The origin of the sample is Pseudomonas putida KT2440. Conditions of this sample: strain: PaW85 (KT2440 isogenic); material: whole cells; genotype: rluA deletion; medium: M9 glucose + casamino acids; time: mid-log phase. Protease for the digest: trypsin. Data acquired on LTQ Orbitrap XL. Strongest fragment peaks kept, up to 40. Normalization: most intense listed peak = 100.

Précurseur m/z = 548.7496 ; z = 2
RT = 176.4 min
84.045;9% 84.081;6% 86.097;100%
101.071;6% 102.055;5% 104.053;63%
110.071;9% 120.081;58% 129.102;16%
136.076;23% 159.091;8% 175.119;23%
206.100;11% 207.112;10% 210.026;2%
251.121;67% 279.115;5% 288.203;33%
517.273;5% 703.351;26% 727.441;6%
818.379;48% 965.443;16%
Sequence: MFDWNDLR
Certainty: 99%
Modified residues: none; Molecular formula: C49H69N13O14S; Calculated mass: 1095.4808 Da; Backbone bonds with an ion: 6 of 7; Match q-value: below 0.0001; Taxon: Pseudomonas putida; Precursor neutral mass: 1095.485 Da; Residues whose order the peaks leave open: N5-D6
Peak assignments: 86.097 (imm(L/I)) | 104.053 (imm(M)) | 120.081 (imm(F)) | 159.091 (imm(W)) | 175.119 (y_1) | 251.121 (a_2) | 279.115 (b_2) | 288.203 (y_2) | 517.273 (y_4) | 703.351 (y_5) | 818.379 (y_6) | 965.443 (y_7)